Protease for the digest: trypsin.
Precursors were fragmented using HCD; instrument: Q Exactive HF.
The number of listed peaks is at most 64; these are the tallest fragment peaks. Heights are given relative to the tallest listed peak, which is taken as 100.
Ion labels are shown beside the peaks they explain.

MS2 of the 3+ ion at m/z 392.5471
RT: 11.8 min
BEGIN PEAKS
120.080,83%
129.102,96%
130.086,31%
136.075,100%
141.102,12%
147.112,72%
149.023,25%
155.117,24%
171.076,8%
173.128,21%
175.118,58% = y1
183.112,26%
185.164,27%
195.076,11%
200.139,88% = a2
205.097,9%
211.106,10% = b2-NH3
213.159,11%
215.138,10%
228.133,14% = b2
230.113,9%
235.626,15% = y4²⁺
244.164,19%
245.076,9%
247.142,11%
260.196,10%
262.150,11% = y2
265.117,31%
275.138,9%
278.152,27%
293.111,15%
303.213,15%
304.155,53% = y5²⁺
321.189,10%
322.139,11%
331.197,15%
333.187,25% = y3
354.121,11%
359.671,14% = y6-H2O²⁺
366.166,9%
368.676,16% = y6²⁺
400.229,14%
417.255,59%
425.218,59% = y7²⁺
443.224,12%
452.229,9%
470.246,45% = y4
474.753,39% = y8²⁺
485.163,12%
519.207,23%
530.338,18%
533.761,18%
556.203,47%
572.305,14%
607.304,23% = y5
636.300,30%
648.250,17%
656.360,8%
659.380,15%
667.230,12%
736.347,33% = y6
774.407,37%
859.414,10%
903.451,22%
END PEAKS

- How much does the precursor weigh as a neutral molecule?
  1174.619 Da, from (m/z − 1.00728) × 3.

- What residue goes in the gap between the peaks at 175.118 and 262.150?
  They sit 87.032 apart, and that matches serine (S) (residue mass 87.032).

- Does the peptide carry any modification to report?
  No, none to report.

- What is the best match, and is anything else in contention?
  NIVLEHHASR (prob. 99%)